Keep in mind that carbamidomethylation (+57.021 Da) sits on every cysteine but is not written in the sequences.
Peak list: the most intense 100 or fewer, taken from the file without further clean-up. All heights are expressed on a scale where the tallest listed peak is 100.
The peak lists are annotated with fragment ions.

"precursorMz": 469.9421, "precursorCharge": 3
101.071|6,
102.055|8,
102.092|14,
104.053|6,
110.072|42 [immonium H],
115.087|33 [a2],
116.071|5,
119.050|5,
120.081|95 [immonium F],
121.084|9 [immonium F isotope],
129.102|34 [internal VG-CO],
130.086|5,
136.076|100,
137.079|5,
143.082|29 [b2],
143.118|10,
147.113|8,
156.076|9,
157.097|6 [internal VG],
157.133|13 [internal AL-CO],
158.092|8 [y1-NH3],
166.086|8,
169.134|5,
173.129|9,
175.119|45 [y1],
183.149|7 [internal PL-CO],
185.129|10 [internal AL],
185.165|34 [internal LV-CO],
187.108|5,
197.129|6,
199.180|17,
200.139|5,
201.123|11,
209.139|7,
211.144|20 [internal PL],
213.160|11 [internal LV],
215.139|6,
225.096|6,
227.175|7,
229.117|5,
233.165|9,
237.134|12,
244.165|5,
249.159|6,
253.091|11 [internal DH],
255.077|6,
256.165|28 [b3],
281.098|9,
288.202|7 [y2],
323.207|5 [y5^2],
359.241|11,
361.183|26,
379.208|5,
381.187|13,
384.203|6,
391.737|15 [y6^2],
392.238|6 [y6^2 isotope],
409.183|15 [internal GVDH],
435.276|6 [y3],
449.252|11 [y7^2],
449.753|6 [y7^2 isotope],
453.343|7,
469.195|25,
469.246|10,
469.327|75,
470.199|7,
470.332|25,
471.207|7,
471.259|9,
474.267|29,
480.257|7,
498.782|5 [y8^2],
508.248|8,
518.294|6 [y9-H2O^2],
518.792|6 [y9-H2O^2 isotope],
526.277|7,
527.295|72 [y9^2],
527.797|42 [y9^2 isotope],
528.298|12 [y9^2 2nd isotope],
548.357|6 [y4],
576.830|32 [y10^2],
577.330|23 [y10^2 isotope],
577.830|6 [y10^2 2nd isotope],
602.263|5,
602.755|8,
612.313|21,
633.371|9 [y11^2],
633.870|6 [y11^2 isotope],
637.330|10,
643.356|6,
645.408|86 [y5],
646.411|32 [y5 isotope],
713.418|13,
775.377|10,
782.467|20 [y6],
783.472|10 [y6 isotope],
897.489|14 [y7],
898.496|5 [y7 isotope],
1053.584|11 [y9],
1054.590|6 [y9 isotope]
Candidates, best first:
* AALVGVDHPLFLR (confidence 99%)
PTMs: none
Calculated monoisotopic mass: 1406.8034 Da
Precursor mass error: +0.7 ppm
Backbone bonds with an ion: 11 of 12
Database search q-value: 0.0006
Cleavage: one end was not made by the enzyme
Order not shown by the fragments: none

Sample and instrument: Sampled organism(s): Giardia lamblia ATCC 50803. The sample: material: trophozoite cells; medium: TYI-S-33; strain: WB-C6; genotype: parental, metronidazole sensitive. Enzymatic digestion was performed using trypsin. Fragmentation was carried out by HCD, with Q Exactive Plus as the instrument.